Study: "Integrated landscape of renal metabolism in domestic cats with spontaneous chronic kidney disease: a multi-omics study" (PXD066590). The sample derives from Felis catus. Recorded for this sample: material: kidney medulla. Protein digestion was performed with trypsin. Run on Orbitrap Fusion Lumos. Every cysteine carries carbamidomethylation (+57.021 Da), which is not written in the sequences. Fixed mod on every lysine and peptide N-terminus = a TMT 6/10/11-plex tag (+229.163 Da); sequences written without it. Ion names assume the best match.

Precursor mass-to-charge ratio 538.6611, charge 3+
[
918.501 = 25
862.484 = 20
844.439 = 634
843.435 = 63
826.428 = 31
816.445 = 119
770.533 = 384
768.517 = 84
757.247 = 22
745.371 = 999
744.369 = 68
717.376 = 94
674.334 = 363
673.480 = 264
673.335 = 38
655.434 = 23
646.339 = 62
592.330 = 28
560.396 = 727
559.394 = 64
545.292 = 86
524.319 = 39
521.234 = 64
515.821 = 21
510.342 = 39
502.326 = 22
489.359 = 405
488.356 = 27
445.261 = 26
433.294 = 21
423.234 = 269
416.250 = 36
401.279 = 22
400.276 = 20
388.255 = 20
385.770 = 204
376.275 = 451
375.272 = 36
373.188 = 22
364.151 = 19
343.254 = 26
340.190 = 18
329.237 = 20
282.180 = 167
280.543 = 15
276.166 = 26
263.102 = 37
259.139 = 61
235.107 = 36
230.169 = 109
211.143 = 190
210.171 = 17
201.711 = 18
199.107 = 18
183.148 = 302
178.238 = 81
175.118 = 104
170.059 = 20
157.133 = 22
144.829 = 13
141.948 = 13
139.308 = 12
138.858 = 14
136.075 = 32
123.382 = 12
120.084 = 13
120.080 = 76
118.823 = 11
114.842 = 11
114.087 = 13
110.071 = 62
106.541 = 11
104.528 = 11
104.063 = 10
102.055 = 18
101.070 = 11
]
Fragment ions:
ion	m/z
y1 +K	376.275
y2 +L	489.359
y3 +A	560.396
y4 +L	673.480
y5 +P	770.533
y5^2	385.770
b1 +W	416.250
b2 +E	545.292
b3 +E	674.334
b4 +A	745.371
b5 +V	844.439
b5-H2O	826.428
a1	388.255
a3	646.339
a4	717.376
a5	816.445
PL-CO internal	183.148
PL internal	211.143
PLA internal	282.180
imm. E	102.055
tag ion	230.169
Potential peptides:
#1 WEEAVPLALK [99%]
Formula: C71[13C]8H126N14[15N]2O19; Theoretical neutral mass: 1612.9594 Da; Precursor error: +1.3 ppm; Intensity explained: 75%; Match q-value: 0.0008; Protein match: Leukotriene A(4) hydrolase (LTA4H, A0ABI7XWI5); Species: Felis catus; Precursor neutral mass: 1612.961 Da; Order taken from the database: none